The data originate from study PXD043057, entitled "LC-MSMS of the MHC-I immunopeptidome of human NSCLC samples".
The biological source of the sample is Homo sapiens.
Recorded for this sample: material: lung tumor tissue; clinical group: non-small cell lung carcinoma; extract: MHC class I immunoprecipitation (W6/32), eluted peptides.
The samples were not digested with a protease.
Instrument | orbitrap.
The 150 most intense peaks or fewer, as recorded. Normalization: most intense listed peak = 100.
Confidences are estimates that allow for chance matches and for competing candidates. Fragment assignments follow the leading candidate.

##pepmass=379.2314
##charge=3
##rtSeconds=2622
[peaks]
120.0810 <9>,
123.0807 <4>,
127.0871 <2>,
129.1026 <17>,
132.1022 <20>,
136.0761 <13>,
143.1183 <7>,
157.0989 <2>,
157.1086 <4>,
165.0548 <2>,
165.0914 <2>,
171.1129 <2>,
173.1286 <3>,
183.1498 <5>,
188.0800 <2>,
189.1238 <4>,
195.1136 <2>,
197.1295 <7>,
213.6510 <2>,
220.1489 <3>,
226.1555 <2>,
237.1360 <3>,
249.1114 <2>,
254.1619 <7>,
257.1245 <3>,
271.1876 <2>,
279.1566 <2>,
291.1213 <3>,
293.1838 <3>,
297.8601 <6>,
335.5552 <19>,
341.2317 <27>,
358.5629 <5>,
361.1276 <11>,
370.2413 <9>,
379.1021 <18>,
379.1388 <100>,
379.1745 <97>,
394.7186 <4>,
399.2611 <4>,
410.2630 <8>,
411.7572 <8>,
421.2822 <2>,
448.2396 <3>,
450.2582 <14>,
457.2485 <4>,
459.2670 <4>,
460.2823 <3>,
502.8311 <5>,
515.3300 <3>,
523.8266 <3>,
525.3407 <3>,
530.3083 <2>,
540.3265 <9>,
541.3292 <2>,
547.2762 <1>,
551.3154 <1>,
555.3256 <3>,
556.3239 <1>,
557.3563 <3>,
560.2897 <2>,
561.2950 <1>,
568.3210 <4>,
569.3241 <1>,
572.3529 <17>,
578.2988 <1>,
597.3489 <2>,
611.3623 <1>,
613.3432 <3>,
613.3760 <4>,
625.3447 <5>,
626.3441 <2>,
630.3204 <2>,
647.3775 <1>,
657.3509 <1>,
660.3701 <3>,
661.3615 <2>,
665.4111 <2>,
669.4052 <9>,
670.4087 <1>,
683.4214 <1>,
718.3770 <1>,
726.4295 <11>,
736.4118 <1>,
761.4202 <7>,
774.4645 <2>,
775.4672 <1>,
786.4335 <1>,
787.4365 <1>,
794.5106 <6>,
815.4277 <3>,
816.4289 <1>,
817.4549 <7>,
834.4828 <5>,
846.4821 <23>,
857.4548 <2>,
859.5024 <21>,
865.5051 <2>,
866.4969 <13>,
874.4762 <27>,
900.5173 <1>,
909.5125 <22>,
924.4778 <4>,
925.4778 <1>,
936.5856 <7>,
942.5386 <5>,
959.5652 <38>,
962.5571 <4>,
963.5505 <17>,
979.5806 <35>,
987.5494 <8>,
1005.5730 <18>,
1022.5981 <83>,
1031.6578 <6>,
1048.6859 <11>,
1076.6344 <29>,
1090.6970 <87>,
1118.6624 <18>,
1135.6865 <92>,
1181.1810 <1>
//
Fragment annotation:
y1 132.1022
y5 515.3300
y6 572.3529
y7 669.4052
y8 726.4295
y10 979.5806
b2 254.1619
b3 410.2630
b8 834.4828
y6-NH3 555.3256
y9-NH3 865.5051
y10-NH3 962.5571
b2-NH3 237.1360
b4-NH3 450.2582
b7-H2O 660.3701
b8-NH3 817.4549
b9-NH3 874.4762
parent 1135.6865
y6-NH3 M+1 556.3239
y7 M+1 670.4087
Plausible peptides:
#1 RPRGPGGRGLL | 0.99
Modifications: none | Error: -0.9 ppm | Source protein: Latent-transforming growth factor beta-binding protein 4 (LTBP4, Q8N2S1) | Residues: 126-136 | Observed mass: 1134.672 Da | Order not fixed by the main ion series: G7-R8, G9-L10